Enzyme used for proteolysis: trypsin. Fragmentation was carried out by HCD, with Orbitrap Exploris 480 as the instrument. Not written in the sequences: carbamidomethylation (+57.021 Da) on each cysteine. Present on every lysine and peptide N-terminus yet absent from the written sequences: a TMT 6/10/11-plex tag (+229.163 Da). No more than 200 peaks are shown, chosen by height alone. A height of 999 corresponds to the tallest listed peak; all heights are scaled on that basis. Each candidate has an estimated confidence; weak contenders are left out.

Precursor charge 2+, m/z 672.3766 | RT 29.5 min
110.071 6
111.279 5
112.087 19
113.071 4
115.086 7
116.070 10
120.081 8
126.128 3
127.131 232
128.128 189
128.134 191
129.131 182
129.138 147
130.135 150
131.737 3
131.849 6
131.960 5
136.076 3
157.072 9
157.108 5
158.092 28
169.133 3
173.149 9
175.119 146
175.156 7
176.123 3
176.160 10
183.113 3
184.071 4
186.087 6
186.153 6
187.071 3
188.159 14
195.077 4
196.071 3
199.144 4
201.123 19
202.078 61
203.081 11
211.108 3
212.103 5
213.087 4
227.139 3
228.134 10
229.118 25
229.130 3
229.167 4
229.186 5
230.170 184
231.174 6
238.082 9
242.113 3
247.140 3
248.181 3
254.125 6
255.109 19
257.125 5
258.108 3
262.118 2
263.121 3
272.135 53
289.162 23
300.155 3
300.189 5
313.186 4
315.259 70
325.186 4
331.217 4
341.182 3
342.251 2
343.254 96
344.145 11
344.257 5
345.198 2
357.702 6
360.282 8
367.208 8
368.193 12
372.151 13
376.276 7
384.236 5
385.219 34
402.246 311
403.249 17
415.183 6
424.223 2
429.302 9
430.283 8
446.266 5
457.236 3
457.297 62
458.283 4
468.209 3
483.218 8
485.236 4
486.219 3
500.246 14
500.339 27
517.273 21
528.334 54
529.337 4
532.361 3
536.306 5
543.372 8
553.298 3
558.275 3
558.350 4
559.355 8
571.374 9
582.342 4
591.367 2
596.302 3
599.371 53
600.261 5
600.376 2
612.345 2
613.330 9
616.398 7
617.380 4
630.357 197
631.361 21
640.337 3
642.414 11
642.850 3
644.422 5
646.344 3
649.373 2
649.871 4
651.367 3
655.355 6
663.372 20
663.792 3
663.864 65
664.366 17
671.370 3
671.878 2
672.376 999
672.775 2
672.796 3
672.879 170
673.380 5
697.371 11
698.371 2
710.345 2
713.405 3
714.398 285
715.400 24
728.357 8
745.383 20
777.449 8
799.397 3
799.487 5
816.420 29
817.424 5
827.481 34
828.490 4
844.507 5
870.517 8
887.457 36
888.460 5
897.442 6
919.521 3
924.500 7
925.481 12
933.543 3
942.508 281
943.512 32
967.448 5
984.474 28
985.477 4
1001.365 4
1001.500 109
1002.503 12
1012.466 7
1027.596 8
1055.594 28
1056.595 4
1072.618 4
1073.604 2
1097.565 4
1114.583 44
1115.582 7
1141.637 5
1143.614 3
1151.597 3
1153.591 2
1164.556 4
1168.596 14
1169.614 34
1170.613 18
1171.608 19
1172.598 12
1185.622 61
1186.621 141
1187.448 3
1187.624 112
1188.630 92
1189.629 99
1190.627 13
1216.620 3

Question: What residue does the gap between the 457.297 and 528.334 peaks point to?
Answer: The difference is 71.037, which corresponds to alanine (A), residue mass 71.037.

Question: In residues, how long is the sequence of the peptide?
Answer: Number of residues: 10.

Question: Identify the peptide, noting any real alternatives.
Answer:
1) LNAADIDLNR (almost certain)

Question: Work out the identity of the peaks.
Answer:
112.09,R-NH3 immonium
126.13,tag reporter
127.13,tag reporter
128.13,tag reporter
128.13,tag reporter
129.13,tag reporter
129.14,tag reporter
130.14,tag reporter
157.11,y(1)-H2O+
158.09,y(1)-NH3+
175.12,y(1)+
176.12,y(1)+ M+1
186.09,int NA
187.07,int AD
201.12,int DI-CO
228.13,int LN
229.12,int DI
230.17,tag ion
231.17,tag ion M+1
257.13,int NAA
258.11,int AAD
272.14,y(2)-NH3+
289.16,y(2)+
300.16,int ADI
315.26,a(1)+
343.25,b(1)+
344.15,int DID
344.26,b(1)+ M+1
372.15,int NAAD
384.24,y(3)-H2O+
385.22,y(3)-NH3+
402.25,y(3)+
403.25,y(3)+ M+1
415.18,int ADID
429.30,a(2)+
457.30,b(2)+
500.25,y(4)-NH3+
500.34,a(3)+
517.27,y(4)+
528.33,b(3)+
529.34,b(3)+ M+1
571.37,a(4)+
582.34,b(4)-NH3+
599.37,b(4)+
600.38,b(4)+ M+1
612.35,y(5)-H2O+
613.33,y(5)-NH3+
630.36,y(5)+
631.36,y(5)+ M+1
663.37,precursor-H2O++
663.86,precursor-NH3++
664.37,precursor-NH3++ M+1
672.38,precursor++
672.88,precursor++ M+1
673.38,precursor++ M+2
697.37,b(5)-NH3+
698.37,b(5)-NH3+ M+1
714.40,b(5)+
715.40,b(5)+ M+1
728.36,y(6)-NH3+
745.38,y(6)+
799.40,y(7)-NH3+
799.49,a(6)+
816.42,y(7)+
817.42,y(7)+ M+1
827.48,b(6)+
828.49,b(6)+ M+1
887.46,y(8)+
888.46,y(8)+ M+1
924.50,b(7)-H2O+
925.48,b(7)-NH3+
942.51,b(7)+
943.51,b(7)+ M+1
984.47,y(9)-NH3+
985.48,y(9)-NH3+ M+1
1001.50,y(9)+
1002.50,y(9)+ M+1
1027.60,a(8)+
1055.59,b(8)+
1056.60,b(8)+ M+1

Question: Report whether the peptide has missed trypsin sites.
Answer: Count: 0.

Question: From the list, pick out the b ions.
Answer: b1, b2, b3, b4, b5, b6, b7 and b8.

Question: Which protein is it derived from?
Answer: Peptidase M14 (EG352_04185, A0AAD0YRN7, Chryseobacterium indologenes), residues 116 to 125 (other genes whose proteins hold it: 3).

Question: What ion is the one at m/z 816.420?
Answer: m/z 816.420 is due to y(7)+, that is, the last 7 residues (ADIDLNR), charge 1+.